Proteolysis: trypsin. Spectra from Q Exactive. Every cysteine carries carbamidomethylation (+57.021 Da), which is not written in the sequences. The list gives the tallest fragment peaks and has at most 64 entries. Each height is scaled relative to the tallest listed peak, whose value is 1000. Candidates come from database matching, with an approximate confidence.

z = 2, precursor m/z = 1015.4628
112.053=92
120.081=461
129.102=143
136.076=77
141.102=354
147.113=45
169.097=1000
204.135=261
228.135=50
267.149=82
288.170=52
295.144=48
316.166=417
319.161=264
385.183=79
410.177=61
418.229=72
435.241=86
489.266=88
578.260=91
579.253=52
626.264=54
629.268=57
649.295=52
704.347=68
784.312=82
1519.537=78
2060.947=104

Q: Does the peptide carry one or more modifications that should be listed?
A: No.

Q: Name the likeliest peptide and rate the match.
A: PAFFDAYGDNLDTNAVDGK, 0.99

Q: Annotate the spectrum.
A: y1 at 147.113 | y2 at 204.135 | y3 at 319.161 | y4 at 418.229 | y5 at 489.266 | b2 at 169.097 | b3 at 316.166 | b5 at 578.260 | b6 at 649.295 | y1-H2O at 129.102 | a2 at 141.102 | a3 at 288.170 | internal NL at 228.135 | internal FF-CO at 267.149 | internal FF at 295.144 | F immonium at 120.081 | Y immonium at 136.076

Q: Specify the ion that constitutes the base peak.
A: m/z 169.097 is b2: the first 2 residues (PA), charge 1+.

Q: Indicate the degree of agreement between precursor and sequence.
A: Theoretical m/z 1015.4605; mass error +2.2 ppm.

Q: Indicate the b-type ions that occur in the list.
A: b2, b3, b5 and b6.